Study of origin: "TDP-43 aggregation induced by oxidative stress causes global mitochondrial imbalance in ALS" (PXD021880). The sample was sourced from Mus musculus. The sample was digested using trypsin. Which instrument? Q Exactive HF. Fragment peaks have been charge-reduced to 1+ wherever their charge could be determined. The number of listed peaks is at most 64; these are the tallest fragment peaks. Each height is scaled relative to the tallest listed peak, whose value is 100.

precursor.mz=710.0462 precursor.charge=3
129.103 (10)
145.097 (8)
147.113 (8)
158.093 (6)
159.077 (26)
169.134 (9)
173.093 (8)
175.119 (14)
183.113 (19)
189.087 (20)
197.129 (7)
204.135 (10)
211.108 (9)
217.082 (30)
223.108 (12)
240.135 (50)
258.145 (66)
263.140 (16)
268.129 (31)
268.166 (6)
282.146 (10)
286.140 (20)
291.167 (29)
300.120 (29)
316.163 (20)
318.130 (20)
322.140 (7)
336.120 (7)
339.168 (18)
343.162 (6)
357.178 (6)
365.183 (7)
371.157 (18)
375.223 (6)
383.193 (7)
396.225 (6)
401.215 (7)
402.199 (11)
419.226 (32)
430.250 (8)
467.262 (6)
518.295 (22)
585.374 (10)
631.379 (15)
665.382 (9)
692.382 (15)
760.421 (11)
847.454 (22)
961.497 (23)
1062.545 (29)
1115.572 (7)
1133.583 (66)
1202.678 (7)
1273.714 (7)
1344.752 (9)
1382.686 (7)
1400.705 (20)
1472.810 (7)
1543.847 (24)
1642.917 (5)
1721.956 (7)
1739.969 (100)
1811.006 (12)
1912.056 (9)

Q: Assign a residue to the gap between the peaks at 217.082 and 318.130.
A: The spacing of 101.048 matches threonine (T), whose residue mass is 101.048.

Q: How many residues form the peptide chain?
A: 22 residues.

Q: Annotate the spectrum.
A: y1 +K = 147.113, y6 = 585.374, y12 = 1202.678, y13 +A = 1273.714, y14 +A = 1344.752, y15 +Q = 1472.810, y16 +A = 1543.847, y17 +V = 1642.917, y18 +P = 1739.969, y19 +A = 1811.006, y20 +T = 1912.056, b2 +SE = 217.082, b3 +T = 318.130, y1-H2O = 129.103, y18-H2O = 1721.956, b3-H2O = 300.120, b4-H2O = 371.157, a2 = 189.087, int. PAA = 240.135, int. APV = 268.166, int. PVAQ = 396.225, int. PVAQA = 467.262

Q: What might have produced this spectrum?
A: SETAPVAQAASTATEKPAAAKK
Conf.: 99%

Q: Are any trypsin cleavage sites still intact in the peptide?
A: missed=1; after K21.

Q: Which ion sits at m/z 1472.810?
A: The m/z 1472.810 peak is y15, meaning the last 15 residues (QAASTATEKPAAAKK), charge 1+.

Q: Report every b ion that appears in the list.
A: b2 and b3.

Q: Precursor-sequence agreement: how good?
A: The expected m/z is 710.0463, making the error -0.2 ppm.